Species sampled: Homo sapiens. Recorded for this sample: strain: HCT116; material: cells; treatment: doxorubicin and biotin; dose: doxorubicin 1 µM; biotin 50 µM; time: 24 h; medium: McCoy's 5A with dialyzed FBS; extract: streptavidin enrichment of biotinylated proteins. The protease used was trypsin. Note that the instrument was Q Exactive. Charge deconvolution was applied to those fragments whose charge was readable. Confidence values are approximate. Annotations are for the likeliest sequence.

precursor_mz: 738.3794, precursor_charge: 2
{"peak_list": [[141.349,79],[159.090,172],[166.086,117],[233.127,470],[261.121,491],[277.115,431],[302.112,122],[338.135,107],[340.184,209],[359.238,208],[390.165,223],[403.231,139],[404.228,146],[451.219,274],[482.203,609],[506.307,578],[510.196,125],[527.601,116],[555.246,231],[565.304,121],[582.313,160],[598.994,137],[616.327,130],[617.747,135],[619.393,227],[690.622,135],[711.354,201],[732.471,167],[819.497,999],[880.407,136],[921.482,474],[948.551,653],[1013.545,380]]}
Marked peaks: y3 (359.238), y4 (506.307), y5 (619.393), y6 (732.471), y7 (819.497), y8 (948.551), y10-H2O++ (616.327), b4-H2O (510.196), imm. W (159.090)
Likeliest peptide: EPDWESLIFLAR (confidence 99%)
Modified residues: none
Elemental formula: C69H102N16O20
From protein: GMP synthase [glutamine-hydrolyzing] (GMPS, P49915)
Location: 537-548
Measured neutral mass: 1474.744 Da
Specificity: one end was not made by the enzyme
Residues the ladder does not order: E1-W4, L10-R12